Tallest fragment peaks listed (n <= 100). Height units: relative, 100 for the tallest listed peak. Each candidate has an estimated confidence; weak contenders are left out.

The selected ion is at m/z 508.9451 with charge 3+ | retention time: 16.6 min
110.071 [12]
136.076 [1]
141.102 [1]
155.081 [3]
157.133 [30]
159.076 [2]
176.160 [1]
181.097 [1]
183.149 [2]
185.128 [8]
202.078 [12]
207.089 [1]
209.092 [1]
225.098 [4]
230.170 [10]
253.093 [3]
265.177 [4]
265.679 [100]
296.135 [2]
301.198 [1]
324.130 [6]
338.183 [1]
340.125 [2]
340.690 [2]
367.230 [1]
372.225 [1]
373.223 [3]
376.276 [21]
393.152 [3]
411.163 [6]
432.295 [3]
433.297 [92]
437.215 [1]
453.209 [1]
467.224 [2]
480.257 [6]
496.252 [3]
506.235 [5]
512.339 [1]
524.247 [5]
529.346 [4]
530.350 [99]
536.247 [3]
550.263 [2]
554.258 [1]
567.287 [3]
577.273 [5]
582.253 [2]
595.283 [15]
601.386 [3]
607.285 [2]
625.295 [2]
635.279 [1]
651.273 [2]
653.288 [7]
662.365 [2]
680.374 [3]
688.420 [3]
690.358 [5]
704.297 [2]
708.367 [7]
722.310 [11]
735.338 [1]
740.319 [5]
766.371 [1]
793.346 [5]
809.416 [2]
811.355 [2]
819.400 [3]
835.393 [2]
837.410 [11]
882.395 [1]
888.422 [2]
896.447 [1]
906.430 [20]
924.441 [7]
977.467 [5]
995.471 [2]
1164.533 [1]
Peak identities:
- 265.679: y3^2
- 530.350: y3
- 433.297: y2
- 157.133: a2
- 376.276: y1
- 906.430: b9-18
- 595.283: b6
- 110.071: immonium H
- 837.410: b8
- 230.170: tag ion
- 185.128: b2
- 924.441: b9
- 708.367: b7
- 411.163: int. ADHS
- 324.130: int. ADH
- 690.358: b7-18
- 577.273: b6-18
- 977.467: b10-18
- 225.098: int. HS
- 155.081: int. PG
- 601.386: y4
- 680.374: a7
- 819.400: b8-18
- 567.287: a6
- 253.093: int. DH
- 688.420: y5
- 467.224: int. HSLE
- 995.471: b10
- 340.125: int. DHS
- 809.416: a8
- 159.076: int. SA
- 512.339: y3-18
- 338.183: int. HSL
- 301.198: y4^2
- 453.209: int. DHSL
- 896.447: a9
- 437.215: int. IADH
- 207.089: int. HS-18
Putative peptide: AIADHSLESAPGK[TMT6plex]
Assignment confidence: high, 99%
Elemental formula: C63[13C]4H110N17[15N]O22
Theoretical neutral mass: 1523.8147 Da
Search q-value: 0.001
Stretches of unproven order: A1-I2, A3-S6

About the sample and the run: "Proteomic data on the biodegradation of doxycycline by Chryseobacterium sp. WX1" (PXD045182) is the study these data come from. Biological source: Chryseobacterium sp. P567. The digesting enzyme was trypsin. The fragmentation method was HCD, and the measurements were made on Orbitrap Exploris 480.